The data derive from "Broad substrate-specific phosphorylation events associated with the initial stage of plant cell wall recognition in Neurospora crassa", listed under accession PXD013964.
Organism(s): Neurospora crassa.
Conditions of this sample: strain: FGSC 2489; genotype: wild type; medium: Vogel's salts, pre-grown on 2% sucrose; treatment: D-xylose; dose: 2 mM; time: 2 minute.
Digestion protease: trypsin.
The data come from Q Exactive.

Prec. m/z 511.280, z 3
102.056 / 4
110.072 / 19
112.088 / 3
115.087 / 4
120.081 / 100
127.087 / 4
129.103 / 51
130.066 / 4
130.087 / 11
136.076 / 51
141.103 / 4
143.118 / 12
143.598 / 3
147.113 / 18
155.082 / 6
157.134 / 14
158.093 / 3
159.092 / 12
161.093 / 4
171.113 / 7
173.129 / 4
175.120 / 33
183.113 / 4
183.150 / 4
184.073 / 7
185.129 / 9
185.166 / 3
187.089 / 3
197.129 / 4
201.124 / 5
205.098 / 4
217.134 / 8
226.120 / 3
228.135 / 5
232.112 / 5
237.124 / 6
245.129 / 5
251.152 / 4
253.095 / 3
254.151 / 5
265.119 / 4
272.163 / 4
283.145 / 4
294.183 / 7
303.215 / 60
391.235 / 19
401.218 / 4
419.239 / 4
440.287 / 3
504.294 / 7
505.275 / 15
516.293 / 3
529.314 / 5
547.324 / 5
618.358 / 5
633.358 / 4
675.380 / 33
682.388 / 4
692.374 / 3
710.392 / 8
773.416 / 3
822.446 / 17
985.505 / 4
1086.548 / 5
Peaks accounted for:
175.120: y1
303.215: y2
505.275: y4
618.358: y5
675.380: y6
822.446: y7
985.505: y8
1086.548: y9
547.324: b5
710.392: b6
158.093: y1-NH3
143.598: y2-NH3^2
401.218: y3-NH3
529.314: b5-H2O
692.374: b6-H2O
143.118: internal GI-CO
171.113: internal GI
173.129: internal LS-CO
183.113: internal LS-H2O
201.124: internal LS
205.098: internal FG
237.124: internal TY-CO
254.151: internal GIT-H2O
265.119: internal TY
272.163: internal GIT
112.088: Imm-R-NH3
120.081: Imm-F
136.076: Imm-Y
Proposed peptides:
1. KFGITYFGLSDKR - 99%
Mods: none
Chemical formula: C72H110N18O19
Calculated mass: 1530.8195 Da
Matched intensity: 60%
Bonds covered: 8 of 12
Protein match: 3-isopropylmalate dehydratase (leu-2, Q7RZ87)
Location: 104-116
Measured neutral mass: 1530.818 Da